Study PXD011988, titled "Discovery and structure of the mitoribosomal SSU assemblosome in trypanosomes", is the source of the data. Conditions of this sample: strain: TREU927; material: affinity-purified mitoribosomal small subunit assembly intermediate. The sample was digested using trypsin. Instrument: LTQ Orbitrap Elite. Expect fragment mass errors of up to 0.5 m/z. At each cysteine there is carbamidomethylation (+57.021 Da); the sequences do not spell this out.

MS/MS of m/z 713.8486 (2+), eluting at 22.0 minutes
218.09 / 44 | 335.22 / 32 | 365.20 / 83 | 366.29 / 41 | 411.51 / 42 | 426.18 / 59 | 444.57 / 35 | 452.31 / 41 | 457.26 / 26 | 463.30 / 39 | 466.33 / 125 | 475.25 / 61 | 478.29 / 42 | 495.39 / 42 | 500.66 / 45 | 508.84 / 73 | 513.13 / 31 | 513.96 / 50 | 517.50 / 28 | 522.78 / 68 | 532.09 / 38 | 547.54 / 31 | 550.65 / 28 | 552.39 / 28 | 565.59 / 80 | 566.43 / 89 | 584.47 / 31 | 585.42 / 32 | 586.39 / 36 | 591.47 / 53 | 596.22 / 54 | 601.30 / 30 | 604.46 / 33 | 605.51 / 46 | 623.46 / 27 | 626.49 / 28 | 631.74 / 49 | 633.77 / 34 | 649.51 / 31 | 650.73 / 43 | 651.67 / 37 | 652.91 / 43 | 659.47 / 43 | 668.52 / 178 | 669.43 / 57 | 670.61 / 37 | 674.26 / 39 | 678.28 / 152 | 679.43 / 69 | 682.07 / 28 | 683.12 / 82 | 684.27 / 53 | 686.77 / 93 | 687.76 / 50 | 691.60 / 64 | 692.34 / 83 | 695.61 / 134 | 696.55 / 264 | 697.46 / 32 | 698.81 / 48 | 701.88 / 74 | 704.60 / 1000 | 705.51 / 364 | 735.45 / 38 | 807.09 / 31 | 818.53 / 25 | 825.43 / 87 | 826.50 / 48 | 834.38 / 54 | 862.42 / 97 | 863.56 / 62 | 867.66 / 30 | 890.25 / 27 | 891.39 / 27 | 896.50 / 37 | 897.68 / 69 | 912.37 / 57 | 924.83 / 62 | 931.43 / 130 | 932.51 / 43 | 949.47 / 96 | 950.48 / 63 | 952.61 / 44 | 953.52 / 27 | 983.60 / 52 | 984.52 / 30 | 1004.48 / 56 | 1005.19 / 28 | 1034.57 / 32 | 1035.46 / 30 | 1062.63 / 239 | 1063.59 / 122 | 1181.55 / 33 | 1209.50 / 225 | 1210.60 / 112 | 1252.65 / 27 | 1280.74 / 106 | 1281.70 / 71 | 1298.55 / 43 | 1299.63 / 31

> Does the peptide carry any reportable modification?
No reportable modification.

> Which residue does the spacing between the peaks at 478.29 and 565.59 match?
Observed difference: 87.30. Matching residue: serine (S). Residue mass: 87.03.

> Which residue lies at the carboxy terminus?
Lysine (K).

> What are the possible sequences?
CRGTGCGLSLFAK
Match probability: 99%
Alternatives: none close

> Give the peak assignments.
218.09 y2, 365.20 y3, 457.26 b4-H2O, 475.25 b4, 478.29 y4, 565.59 y5, 674.26 b6-H2O, 678.28 y6, 679.43 y6 13C, 692.34 b6, 704.60 parent-H2O^2, 735.45 y7, 862.42 b8, 863.56 b8 13C, 931.43 b9-H2O, 949.47 b9, 950.48 b9 13C, 952.61 y9, 953.52 y9 13C, 1062.63 b10, 1063.59 b10 13C, 1209.50 b11, 1210.60 b11 13C, 1280.74 b12, 1281.70 b12 13C